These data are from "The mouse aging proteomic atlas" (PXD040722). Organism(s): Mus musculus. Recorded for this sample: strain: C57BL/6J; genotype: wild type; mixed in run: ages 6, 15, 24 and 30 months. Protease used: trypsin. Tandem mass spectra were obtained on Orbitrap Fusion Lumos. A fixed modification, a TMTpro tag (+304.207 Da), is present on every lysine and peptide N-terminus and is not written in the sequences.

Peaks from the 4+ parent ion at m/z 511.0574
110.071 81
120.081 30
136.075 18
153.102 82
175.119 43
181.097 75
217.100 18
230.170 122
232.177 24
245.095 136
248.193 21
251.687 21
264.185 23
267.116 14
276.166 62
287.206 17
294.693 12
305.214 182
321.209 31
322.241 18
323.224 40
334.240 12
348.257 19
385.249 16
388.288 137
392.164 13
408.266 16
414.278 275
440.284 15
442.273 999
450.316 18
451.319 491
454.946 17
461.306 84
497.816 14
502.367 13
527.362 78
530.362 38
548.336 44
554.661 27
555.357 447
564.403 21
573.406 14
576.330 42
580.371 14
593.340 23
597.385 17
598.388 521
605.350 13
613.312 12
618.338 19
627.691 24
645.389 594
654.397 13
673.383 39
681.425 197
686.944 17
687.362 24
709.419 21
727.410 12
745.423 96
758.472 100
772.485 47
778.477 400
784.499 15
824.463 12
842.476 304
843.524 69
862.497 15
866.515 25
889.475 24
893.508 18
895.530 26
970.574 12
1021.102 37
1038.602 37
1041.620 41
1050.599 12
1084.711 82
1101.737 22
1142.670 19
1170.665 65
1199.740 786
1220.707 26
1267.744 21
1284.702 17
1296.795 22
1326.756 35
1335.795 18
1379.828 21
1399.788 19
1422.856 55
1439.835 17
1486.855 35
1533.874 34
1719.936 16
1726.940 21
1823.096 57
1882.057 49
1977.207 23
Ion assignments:
451.319  y1
598.388  y2
745.423  y3
842.476  y4
1486.855  y7
442.273  b1
555.357  b2
1084.711  b4
1199.740  b5
1296.795  b6
681.425  y3-CH4SO
727.410  y3-H2O
778.477  y4-CH4SO
824.463  y4-H2O
893.508  y5-CH4SO
1422.856  y7-CH4SO
1379.828  b7-CH4SO
414.278  a1
527.362  a2
1021.102  precursor 2+
217.100  int. PM[+15.9949]-CO
245.095  int. PM[+15.9949]
392.164  int. PM[+15.9949]F
502.367  int. PK-CO
530.362  int. PK
548.336  int. KD
645.389  int. PKD
758.472  int. LPKD
889.475  int. PKDPM[+15.9949]
110.071  Imm-H
120.081  Imm-F
305.214  tag ion
Rank 1: HLPKDPM[+15.9949]FK
ID confidence: 99%
Modifications: oxidation on M7 | Calculated monoisotopic mass: 2040.2012 Da | Precursor mass error: -0.3 ppm | Share of listed intensity explained: 75% | Neutral mass: 2040.200 Da